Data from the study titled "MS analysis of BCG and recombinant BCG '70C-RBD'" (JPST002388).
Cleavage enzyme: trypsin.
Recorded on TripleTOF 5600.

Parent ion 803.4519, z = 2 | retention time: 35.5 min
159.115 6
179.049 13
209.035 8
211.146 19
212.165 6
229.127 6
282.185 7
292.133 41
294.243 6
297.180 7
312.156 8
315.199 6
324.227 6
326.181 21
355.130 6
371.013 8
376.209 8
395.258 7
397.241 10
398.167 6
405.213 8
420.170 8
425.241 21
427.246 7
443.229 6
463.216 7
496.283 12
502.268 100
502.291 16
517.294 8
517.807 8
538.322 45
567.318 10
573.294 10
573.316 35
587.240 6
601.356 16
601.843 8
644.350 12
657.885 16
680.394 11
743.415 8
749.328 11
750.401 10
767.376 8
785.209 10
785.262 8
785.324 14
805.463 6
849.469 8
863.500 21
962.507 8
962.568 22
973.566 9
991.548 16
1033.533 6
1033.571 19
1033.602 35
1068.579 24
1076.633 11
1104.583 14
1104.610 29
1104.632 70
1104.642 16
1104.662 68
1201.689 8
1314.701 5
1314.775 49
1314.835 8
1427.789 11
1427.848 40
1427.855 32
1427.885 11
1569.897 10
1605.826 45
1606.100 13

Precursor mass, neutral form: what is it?
The value is 1604.889 Da, the product of (m/z − 1.00728) and 2.

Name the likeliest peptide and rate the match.
IPDVLPLDVAAPLLC[Carbamidomethyl]
Certainty: 0.99

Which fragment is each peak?
179.05 = y1, 211.15 = b2, 282.19 = internal APL, 292.13 = y2, 312.16 = internal PDV, 324.23 = internal LPL, 405.21 = y3, 425.24 = b4, 502.27 = y4, 538.32 = b5, 567.32 = internal PLDVAA, 573.32 = y5, 644.35 = y6, 743.42 = y7, 863.50 = b8, 962.57 = b9, 1033.60 = b10, 1068.58 = y10, 1076.63 = a11, 1104.63 = b11, 1201.69 = b12, 1314.78 = b13, 1427.85 = b14

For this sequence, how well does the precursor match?
Expected m/z 803.4497; deviation +2.8 ppm.

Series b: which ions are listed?
b2, b4, b5, b8, b9, b10, b11, b12, b13 and b14.

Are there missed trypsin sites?
No missed cleavages.

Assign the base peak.
m/z 502.268 is labelled y4, which refers to the last 4 residues (PLLC), charge 1+.